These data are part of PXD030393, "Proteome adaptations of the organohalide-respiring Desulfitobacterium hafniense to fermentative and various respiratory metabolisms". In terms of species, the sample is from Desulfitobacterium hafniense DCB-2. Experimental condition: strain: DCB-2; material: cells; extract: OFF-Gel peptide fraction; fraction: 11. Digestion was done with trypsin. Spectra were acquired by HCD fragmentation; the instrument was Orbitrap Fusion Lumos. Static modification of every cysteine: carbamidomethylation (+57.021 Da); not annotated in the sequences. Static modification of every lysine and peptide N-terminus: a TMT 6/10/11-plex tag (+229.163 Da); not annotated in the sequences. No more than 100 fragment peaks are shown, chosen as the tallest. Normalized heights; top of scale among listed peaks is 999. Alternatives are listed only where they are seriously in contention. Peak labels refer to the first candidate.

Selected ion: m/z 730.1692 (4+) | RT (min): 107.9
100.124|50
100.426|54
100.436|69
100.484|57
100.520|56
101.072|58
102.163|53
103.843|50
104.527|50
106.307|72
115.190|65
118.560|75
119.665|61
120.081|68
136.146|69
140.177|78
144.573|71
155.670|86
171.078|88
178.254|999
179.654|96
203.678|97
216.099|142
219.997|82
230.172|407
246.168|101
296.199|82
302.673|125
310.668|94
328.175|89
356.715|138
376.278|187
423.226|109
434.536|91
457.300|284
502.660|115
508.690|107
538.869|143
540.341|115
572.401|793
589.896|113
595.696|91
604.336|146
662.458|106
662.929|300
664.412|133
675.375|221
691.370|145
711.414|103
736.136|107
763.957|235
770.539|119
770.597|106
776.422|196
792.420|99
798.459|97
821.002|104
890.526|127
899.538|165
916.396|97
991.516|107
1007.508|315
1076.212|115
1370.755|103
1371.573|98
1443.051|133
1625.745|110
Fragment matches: 572.401 [y3] | 230.172 [cleaved tag] | 1007.508 [b7] | 662.929 [y7 2+] | 457.300 [b2] | 763.957 [y9 2+] | 376.278 [y1] | 899.538 [y12 2+] | 691.370 [b4] | 538.869 [y5 2+] | 890.526 [y12-H2O 2+] | 792.420 [b5] | 120.081 [immonium F] | 101.072 [immonium Q]
Matches:
  NLM[Dioxidation]ATSQIGTLSDFTFKPVK (90%)
Calculated monoisotopic mass: 2916.6239 Da
Intensity explained: 35%
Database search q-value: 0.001
Protein match: Putative cell wall binding repeat 2-containing protein (Dhaf_4483, B8FWI6)
Protein positions: 494-513
Species: Desulfitobacterium hafniense
Stretches of unproven order: N1-L2, M3-A4, S6-Q7, G9-L11, S12-D13, F14-T15, F16-K17, P18-V19